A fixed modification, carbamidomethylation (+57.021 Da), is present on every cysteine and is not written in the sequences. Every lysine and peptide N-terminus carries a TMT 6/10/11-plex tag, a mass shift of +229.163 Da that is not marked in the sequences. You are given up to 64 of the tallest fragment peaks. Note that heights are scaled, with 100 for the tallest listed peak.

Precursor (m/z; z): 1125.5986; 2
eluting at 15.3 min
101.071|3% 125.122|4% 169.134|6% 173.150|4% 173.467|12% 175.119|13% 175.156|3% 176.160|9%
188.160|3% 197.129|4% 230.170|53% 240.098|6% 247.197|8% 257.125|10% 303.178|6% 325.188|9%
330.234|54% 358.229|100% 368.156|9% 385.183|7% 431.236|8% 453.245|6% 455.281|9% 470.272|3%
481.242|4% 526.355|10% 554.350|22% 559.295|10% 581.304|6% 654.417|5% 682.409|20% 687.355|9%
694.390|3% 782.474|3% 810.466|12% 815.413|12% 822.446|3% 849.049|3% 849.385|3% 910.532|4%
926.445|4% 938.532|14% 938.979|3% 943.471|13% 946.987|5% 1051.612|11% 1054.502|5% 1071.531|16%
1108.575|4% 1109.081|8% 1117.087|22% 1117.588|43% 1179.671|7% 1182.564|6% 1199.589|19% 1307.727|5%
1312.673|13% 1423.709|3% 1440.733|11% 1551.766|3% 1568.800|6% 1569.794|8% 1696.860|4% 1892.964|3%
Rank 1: QPVQQQLQQQQQQQQR (secure)
Mods: only the fixed ones | Chemical formula: C90[13C]4H157N32[15N]O31 | Bonds covered: 15 of 15 | Source protein: Putative phosphoinositide binding protein (CTHT_0036770, G0S7L6) | Position in protein: 250-265 | Organism: Chaetomium thermophilum | Precursor neutral mass: 2249.183 Da | Order not shown by the fragments: none
Ions assigned:
101.071|3%[immonium Q] 125.122|4%[unknown] 169.134|6%[internal-PV-CO] 173.150|4%[unknown] 173.467|12%[unknown] 175.119|13%[y1] 175.156|3%[unknown] 176.160|9%[unknown]
188.160|3%[unknown] 197.129|4%[internal-PV] 230.170|53%[whole tag] 240.098|6%[unknown] 247.197|8%[unknown] 257.125|10%[internal-QQ] 303.178|6%[y2] 325.188|9%[internal-PVQ]
330.234|54%[a1] 358.229|100%[b1] 368.156|9%[unknown] 385.183|7%[internal-QQQ] 431.236|8%[y3] 453.245|6%[internal-PVQQ] 455.281|9%[b2] 470.272|3%[unknown]
481.242|4%[unknown] 526.355|10%[a3] 554.350|22%[b3] 559.295|10%[y4] 581.304|6%[internal-PVQQQ] 654.417|5%[a4] 682.409|20%[b4] 687.355|9%[y5]
694.390|3%[internal-PVQQQL] 782.474|3%[a5] 810.466|12%[b5] 815.413|12%[y6] 822.446|3%[unknown] 849.049|3%[unknown] 849.385|3%[unknown] 910.532|4%[a6]
926.445|4%[y7-NH3] 938.532|14%[b6] 938.979|3%[unknown] 943.471|13%[y7] 946.987|5%[y15²⁺] 1051.612|11%[b7] 1054.502|5%[y8-NH3] 1071.531|16%[y8]
1108.575|4%[unknown] 1109.081|8%[unknown] 1117.087|22%[p-NH3²⁺] 1117.588|43%[p-NH3²⁺+i] 1179.671|7%[b8] 1182.564|6%[y9-NH3] 1199.589|19%[y9] 1307.727|5%[b9]
1312.673|13%[y10] 1423.709|3%[y11-NH3] 1440.733|11%[y11] 1551.766|3%[y12-NH3] 1568.800|6%[y12] 1569.794|8%[y12+i] 1696.860|4%[y13] 1892.964|3%[y15]

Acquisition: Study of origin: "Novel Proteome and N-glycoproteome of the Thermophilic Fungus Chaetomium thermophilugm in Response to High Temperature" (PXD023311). Source organism: Thermochaetoides thermophila. Recorded for this sample: strain: CGMCC 3.17990; material: mycelium; medium: CCM medium; time: 3 days growth; temperature: 30, 50 and 55 °C mixed in one TMT set; fraction: 2. enzyme=trypsin. How were the spectra acquired? On Q Exactive Plus, using HCD.